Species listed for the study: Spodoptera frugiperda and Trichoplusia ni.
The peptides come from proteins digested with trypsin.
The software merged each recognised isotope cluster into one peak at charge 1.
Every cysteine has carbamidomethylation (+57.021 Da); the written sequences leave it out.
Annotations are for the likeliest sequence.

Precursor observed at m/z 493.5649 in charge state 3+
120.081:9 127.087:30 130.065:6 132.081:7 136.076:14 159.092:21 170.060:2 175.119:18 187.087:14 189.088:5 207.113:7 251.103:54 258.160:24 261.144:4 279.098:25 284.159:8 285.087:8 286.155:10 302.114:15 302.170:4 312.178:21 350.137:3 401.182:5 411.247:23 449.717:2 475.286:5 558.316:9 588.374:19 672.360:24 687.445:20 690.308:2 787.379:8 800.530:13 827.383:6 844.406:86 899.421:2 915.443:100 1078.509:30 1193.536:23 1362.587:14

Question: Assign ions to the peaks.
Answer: immonium F (120.08), immonium Y (136.08), immonium W (159.09), y1 (175.12), DY-CO internal (251.10), a2 (258.16), DY internal (279.10), b2 (286.16), WD internal (302.11), y2 (312.18), DYA internal (350.14), b3 (401.18), y3 (411.25), y8-NH3++ (449.72), y4 (558.32), y5 (672.36), y11++ (690.31), y6 (787.38), y7-NH3 (827.38), y7 (844.41), y8 (915.44), y9 (1078.51), y10 (1193.54), y11-NH3 (1362.59)

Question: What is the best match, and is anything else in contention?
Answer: VWDYAGDNFVHR (confidence 99%)

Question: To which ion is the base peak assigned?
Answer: m/z 915.443 is y8: the last 8 residues (AGDNFVHR), charge 1+.

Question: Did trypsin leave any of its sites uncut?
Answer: None present.